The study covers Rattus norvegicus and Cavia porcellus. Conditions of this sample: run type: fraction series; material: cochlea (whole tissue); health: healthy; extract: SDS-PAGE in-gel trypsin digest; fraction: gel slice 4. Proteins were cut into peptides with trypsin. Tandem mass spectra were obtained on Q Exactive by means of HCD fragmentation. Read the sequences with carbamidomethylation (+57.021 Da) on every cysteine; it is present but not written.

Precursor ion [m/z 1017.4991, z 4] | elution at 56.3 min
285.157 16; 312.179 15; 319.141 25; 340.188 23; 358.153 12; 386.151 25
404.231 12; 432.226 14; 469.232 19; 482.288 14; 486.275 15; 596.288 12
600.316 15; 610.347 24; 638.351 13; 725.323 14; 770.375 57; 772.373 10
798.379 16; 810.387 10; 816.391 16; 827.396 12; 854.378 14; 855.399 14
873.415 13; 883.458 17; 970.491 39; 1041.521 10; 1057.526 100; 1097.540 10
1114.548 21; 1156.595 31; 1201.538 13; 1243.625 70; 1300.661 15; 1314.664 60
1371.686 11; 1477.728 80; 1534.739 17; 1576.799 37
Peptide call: none found
Precursor neutral mass: 4065.967 Da